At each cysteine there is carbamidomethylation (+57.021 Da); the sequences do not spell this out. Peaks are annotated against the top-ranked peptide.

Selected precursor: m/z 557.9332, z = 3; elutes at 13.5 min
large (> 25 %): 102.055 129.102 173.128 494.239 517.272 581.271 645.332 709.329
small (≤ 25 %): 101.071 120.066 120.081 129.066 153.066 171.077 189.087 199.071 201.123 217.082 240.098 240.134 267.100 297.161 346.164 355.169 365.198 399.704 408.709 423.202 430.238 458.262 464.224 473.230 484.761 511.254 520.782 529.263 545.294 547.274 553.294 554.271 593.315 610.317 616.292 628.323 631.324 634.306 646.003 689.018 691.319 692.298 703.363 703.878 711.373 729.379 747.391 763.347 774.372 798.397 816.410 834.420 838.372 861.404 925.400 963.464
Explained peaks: 101.07: Q immonium; 102.06: y1-H2O; 120.07: y1; 171.08: internal-ST-H2O; 173.13: a2; 189.09: internal-ST; 199.07: internal-ES-H2O; 201.12: b2; 217.08: internal-ES; 267.10: y2; 346.16: y6-H2O(2+); 355.17: y6(2+); 408.71: b8-H2O(2+); 423.20: y3; 430.24: y4-CH4SO; 458.26: b4; 473.23: b9-H2O(2+); 494.24: y4; 517.27: y5-CH4SO; 545.29: b5; 581.27: y5; 616.29: b12-H2O(2+); 645.33: y6-CH4SO; 691.32: y6-H2O; 692.30: y6-NH3; 709.33: y6; 729.38: b7-H2O; 747.39: b7; 774.37: y7-CH4SO; 816.41: b8-H2O; 834.42: b8; 838.37: y7; 861.40: y8-CH4SO; 925.40: y8; 963.46: b9
Matches:
1. SLKESTTSEQSARM(+15.99)T [99%]
Mass error: -0.2 ppm
Bonds covered: 11 of 14
Source protein: ATP synthase F(1) complex subunit gamma, mitochondrial (ATP5F1C, P36542)
Residues: 241-255
Taxon: Homo sapiens
Measured neutral mass: 1670.778 Da
Cleavage: one end was not made by the enzyme

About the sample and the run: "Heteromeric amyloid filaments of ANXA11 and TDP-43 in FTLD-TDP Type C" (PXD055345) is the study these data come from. The specimen is from Homo sapiens. Experimental condition: material: prefrontal cortex, sarkosyl-insoluble filament extract; clinical group: FTLD-TDP type C; extract: sarkosyl-insoluble, chymotrypsin digest; fraction: 1. Proteolysis: chymotrypsin. Run on Q Exactive Plus, fragmented with HCD.